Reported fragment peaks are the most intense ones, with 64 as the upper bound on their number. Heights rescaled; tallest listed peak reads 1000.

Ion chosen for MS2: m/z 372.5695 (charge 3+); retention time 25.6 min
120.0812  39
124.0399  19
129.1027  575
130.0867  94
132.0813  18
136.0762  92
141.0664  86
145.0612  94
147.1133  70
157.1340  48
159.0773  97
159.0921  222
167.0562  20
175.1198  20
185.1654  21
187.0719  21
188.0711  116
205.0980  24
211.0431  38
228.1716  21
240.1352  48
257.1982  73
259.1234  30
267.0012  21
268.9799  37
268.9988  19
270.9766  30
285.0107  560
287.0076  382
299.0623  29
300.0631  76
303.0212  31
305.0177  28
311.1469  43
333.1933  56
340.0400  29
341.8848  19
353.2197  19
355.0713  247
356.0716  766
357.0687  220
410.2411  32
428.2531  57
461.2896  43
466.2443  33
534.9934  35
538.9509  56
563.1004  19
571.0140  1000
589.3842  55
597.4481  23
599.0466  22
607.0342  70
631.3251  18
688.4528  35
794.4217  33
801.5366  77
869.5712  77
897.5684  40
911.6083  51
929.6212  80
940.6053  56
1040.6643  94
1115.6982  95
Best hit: GEKLVKKKW - 90%
Modifications: none
Share of listed intensity explained: 15%
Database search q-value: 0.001
Source protein: Probable ATP-dependent RNA helicase DDX5 (DDX5, P17844)
Protein's organism: Homo sapiens
Order not fixed by the main ion series: G1-E2
Identified fragments:
a2 159.0773
immonium W 159.0921
b2 187.0719
y1 205.0980
y2 333.1933
b4-H2O 410.2411
b4 428.2531
y3 461.2896
y4 589.3842
y5 688.4528
y6 801.5366
b8 911.6083
y8-H2O 1040.6643
p 1115.6982

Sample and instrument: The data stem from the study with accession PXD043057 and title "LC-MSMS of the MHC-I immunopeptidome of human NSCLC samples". The sample material stems from Homo sapiens. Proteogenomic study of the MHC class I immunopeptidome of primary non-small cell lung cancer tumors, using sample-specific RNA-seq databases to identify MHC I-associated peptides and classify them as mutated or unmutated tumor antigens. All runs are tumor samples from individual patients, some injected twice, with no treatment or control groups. Experimental condition: material: lung tumor tissue; clinical group: non-small cell lung carcinoma; extract: MHC class I immunoprecipitation (W6/32), eluted peptides. Was there a digestion step? No, the peptides were measured without protease treatment. The mass spectrometer used for acquisition was orbitrap.